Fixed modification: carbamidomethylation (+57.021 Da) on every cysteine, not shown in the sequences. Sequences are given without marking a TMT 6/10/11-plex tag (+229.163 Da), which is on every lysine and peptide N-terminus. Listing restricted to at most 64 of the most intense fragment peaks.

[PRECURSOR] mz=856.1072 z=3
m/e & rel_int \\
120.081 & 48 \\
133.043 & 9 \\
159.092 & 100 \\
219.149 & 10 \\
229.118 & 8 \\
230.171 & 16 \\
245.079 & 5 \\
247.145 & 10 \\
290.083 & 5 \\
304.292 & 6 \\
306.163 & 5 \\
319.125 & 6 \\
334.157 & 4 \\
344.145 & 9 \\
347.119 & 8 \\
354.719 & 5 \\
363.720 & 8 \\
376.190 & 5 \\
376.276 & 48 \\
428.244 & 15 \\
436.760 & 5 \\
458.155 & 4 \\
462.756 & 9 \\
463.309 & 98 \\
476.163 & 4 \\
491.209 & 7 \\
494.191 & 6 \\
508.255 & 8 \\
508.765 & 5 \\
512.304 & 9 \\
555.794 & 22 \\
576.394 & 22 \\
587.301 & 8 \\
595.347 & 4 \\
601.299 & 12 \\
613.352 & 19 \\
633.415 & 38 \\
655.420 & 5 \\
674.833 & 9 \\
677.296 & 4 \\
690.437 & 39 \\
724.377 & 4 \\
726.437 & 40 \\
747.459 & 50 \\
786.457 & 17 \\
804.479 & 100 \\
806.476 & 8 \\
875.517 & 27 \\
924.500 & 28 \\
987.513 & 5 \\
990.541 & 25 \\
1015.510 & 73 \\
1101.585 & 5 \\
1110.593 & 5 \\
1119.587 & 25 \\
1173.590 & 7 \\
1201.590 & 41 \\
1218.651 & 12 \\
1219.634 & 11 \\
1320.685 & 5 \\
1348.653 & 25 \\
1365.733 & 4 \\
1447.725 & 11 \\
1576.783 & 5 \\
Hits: {"GPQTIECWFVEDAGGGGLSK": 0.99}
Mods: only the fixed ones; Formula: C108[13C]8H178N26[15N]2O35S; Calculated mass: 2565.2939 Da; Share of listed intensity explained: 82%; From protein: TAP binding protein (Tapbp, A0ABK0LGP5); Location: 73-92; Measured neutral mass: 2565.300 Da; Cleavage: one end was not made by the enzyme
Matched peaks: F immonium (120.08) | C(cam) immonium (133.04) | W immonium (159.09) | int FV-CO (219.15) | int VE (229.12) | cleaved tag (230.17) | int ED (245.08) | int FV (247.15) | int EC (290.08) | int WF-CO (306.16) | int CW-CO (319.13) | int WF (334.16) | int VED (344.15) | int CW (347.12) | int FVE (376.19) | y1 (376.28) | y2 (463.31) | int ECW (476.16) | b3 (512.30) | y3 (576.39) | b4-H2O (595.35) | b4 (613.35) | y4 (633.42) | y5 (690.44) | b5 (726.44) | y6 (747.46) | y7 (804.48) | y8 (875.52) | a7 (987.51) | y9 (990.54) | b7 (1015.51) | y10-H2O (1101.59) | y10 (1119.59) | a8 (1173.59) | b8 (1201.59) | y11 (1218.65) | b9 (1348.65) | y12 (1365.73) | b10 (1447.73) | b11 (1576.78)

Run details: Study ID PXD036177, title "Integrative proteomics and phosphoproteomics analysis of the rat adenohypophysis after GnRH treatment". Organism of origin: Rattus norvegicus. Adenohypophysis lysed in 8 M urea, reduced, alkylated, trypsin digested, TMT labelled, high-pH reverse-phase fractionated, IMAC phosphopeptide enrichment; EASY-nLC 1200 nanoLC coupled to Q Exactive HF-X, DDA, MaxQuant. Experimental condition: material: adenohypophysis; multiplexed conditions: negative control and GnRH (gonadorelin) treated. Cleavage enzyme: trypsin. Fragmented using HCD.